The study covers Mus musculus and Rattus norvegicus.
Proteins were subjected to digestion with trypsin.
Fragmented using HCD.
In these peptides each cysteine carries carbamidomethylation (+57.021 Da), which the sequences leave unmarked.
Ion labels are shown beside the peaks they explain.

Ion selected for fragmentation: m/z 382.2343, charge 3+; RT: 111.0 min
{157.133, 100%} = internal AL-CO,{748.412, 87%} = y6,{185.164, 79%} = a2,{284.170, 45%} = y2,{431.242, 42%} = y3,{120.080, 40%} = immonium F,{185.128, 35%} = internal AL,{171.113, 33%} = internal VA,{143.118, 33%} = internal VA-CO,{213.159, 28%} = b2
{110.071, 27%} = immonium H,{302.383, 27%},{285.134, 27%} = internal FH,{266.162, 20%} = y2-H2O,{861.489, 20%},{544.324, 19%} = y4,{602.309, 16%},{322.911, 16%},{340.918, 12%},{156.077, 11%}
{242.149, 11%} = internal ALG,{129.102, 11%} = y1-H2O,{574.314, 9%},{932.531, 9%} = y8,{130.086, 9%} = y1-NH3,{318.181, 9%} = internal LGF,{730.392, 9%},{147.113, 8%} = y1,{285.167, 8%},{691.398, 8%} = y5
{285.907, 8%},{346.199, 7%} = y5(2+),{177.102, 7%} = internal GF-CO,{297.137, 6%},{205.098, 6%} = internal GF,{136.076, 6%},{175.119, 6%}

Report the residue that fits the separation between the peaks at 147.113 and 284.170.
gap=137.057; residue=histidine (H); residue mass=137.059

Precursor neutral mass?
1143.681 Da, which is the difference m/z − 1.00728 multiplied by 3.

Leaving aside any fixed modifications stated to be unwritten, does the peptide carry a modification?
The answer is no.

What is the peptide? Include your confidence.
{"IVALGFIFHK": "99%"}

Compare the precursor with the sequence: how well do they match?
+0.5 ppm, based on a calculated m/z of 382.2341.

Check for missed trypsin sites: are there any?
No missed cleavages.

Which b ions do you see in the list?
b2.

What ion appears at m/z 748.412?
The m/z 748.412 peak is y6, meaning the last 6 residues (GFIFHK), charge 1+.